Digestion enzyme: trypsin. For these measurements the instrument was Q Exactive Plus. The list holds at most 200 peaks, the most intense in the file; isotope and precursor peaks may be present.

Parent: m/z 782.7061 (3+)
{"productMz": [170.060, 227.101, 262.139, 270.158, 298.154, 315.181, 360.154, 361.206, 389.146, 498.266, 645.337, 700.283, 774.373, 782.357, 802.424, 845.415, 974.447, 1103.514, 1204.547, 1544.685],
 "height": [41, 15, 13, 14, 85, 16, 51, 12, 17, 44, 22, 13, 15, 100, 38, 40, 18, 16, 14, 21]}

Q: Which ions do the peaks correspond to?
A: 262.139 -> y2 | 361.206 -> y3 | 498.266 -> y4 | 645.337 -> y5 | 774.373 -> y6 | 845.415 -> y7 | 974.447 -> y8 | 1204.547 -> y10 | 1544.685 -> y13 | 315.181 -> b2 | 802.424 -> b6 | 298.154 -> b2-NH3 | 227.101 -> PE internal | 360.154 -> PFD internal

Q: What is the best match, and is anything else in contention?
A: WKKPFDPENTEEAEFHVDK
P(correct): 99%